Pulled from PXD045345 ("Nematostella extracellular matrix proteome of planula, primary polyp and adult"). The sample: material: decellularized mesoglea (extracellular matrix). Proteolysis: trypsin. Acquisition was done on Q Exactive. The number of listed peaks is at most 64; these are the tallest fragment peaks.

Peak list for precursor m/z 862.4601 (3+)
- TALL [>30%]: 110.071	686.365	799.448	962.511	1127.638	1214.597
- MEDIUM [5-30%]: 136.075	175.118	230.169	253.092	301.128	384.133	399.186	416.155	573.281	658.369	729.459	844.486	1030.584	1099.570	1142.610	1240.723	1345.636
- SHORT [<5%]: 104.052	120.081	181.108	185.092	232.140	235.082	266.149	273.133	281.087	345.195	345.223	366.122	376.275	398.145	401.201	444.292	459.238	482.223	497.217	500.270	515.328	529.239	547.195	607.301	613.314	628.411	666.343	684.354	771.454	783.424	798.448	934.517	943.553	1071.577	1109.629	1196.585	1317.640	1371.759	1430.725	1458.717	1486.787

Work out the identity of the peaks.
104.052 is M immonium, 110.071 is H immonium, 136.075 is Y immonium, 175.118 is y1, 185.092 is internal PS, 230.169 is tag ion, 232.140 is y2, 253.092 is internal HD, 273.133 is internal YH-28, 301.128 is internal YH, 345.195 is b1, 345.223 is y3, 384.133 is internal HDM, 399.186 is internal PSVD, 401.201 is internal DTLA, 416.155 is internal YHD, 444.292 is y4, 459.238 is b2, 497.217 is internal HDMI, 515.328 is y5, 529.239 is internal IYHD, 547.195 is internal YHDM, 573.281 is b3, 613.314 is internal PSVDTL, 628.411 is y6, 658.369 is a4, 686.365 is b4, 729.459 is y7, 771.454 is a5, 799.448 is b5, 844.486 is y8, 934.517 is a6, 943.553 is y9, 962.511 is b6, 1030.584 is y10, 1071.577 is a7, 1099.570 is b7, 1109.629 is y11-18, 1127.638 is y11, 1196.585 is b8-18, 1214.597 is b8, 1240.723 is y12, 1317.640 is a9, 1345.636 is b9, 1371.759 is y13, 1430.725 is a10, 1458.717 is b10, 1486.787 is y14

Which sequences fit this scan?
  (+229.16)-DNNLIYHDMIPSVDTLAVIGR 99%

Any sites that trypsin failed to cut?
The peptide contains none.

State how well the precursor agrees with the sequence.
The theoretical value, m/z 862.4580, yields a relative error of +2.4 ppm.